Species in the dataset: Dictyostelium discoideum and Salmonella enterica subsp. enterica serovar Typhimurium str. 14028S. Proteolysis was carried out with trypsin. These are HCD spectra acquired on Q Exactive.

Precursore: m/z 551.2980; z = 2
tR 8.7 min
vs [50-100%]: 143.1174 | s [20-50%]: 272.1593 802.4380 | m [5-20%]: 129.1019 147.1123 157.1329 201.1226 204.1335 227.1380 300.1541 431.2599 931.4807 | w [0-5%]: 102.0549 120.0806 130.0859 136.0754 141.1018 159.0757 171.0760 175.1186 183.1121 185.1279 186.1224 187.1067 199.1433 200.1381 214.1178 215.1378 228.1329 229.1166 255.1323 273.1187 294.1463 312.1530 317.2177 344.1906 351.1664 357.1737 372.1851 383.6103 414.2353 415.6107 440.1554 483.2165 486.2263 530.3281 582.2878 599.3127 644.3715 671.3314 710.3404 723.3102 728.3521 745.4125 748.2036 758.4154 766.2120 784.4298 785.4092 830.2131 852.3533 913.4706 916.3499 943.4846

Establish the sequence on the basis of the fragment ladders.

Precursor m/z 551.2980, charge 2+, neutral mass 1100.581 Da.

y series, read from the C-terminus, starting from water plus a proton (19.018):
y1 147.1123: +128.0945 = K
y2 204.1335: +57.0212 = G
y3 317.2177: +113.0842 = L/I
y4 431.2599: +114.0422 = N
y5 530.3281: +99.0682 = V
y6 644.3715: +114.0434 = N
y7 745.4125: +101.0410 = T
y8 802.4380: +57.0255 = G
y9 931.4807: +129.0427 = E
MH+ exceeds the last y ion by 170.11, corresponding to L/I with the terminal +57.02

b ions read from the N-terminal end; the starting point is a proton (1.007):
b2 300.1541: +299.1468 = a gap, perhaps L/I + W
b3 357.1737: +57.0196 = G
b(n) 671.3314: +314.1577 = a gap, perhaps K + W, or Q + W

With a calculated mass of 1100.583 Da, (cam)-LEGTNVNIGK is the matched peptide. Note that the steps do not separate L from I.

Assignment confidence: good
Peak assignments: 147.1123 = y1, 204.1335 = y2, 317.2177 = y3, 431.2599 = y4, 530.3281 = y5, 644.3715 = y6, 745.4125 = y7, 802.4380 = y8, 931.4807 = y9, 300.1541 = b2, 357.1737 = b3, 671.3314 = b6, 129.1019 = y1-H2O, 130.0859 = y1-NH3, 186.1224 = y2-H2O, 187.1067 = y2-NH3, 414.2353 = y4-NH3, 784.4298 = y8-H2O, 785.4092 = y8-NH3, 913.4706 = y9-H2O, 143.1174 = a1, 272.1593 = a2, 159.0757 = internal GT, 200.1381 = internal NI-CO, 214.1178 = internal NV, 228.1329 = internal NI, 273.1187 = internal GTN, 372.1851 = internal GTNV, 102.0549 = E immonium